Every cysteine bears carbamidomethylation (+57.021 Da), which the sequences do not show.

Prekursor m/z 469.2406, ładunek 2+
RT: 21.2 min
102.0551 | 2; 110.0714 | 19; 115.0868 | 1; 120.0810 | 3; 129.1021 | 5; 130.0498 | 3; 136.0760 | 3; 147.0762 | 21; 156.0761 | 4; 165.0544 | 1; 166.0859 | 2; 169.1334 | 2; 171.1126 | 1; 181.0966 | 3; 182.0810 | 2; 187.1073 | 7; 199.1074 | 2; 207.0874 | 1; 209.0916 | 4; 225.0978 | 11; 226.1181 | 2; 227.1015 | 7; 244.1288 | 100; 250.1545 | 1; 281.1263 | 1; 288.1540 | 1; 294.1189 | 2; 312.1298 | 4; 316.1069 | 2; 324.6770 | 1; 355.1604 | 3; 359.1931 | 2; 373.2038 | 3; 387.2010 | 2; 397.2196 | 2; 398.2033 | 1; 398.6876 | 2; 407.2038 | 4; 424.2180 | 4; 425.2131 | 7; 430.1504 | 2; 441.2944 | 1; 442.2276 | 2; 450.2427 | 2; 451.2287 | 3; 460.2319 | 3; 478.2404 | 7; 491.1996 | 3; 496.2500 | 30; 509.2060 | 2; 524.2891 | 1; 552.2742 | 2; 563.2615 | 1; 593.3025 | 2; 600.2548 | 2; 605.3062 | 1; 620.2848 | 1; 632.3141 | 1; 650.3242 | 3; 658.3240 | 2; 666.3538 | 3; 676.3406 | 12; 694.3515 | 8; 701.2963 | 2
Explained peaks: 110.0714 H immonium, 130.0498 y1-17, 147.0762 y1, 171.1126 internal PT-28, 181.0966 internal PT-18, 199.1074 internal PT, 207.0874 b2-18, 225.0978 b2, 226.1181 y2-18, 227.1015 y2-17, 244.1288 y2, 288.1540 internal SSL, 294.1189 b3-18, 312.1298 b3, 359.1931 internal SSLA, 387.2010 b8-18^2+, 397.2196 a4, 407.2038 b4-18, 424.2180 y4-18, 425.2131 b4, 442.2276 y4, 460.2319 parent-18^2+, 478.2404 b5-18, 496.2500 b5, 593.3025 b6, 666.3538 a7, 676.3406 b7-18, 694.3515 b7
Likeliest peptide: HSSLAPTPQ
Estimated probability: 0.99
Monoisotopic mass: 936.4665 Da | Precursor mass error: +0.2 ppm | Intensity explained: 77% | Bonds covered: 7 of 8 | From protein: Cytochrome c oxidase subunit 3 (MT-CO3, P00414) | Protein's organism: Homo sapiens | Precursor neutral mass: 936.467 Da | Specificity: one end was not made by the enzyme | Order not fixed by the main ion series: H1-S2

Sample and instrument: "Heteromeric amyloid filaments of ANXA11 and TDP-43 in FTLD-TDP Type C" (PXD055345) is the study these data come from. The material is from Homo sapiens. Sample details: material: prefrontal cortex, sarkosyl-insoluble filament extract; clinical group: FTLD-TDP type C; extract: sarkosyl-insoluble, chymotrypsin digest; fraction: 1. Digestion enzyme: chymotrypsin. Run on Q Exactive Plus, fragmented with HCD.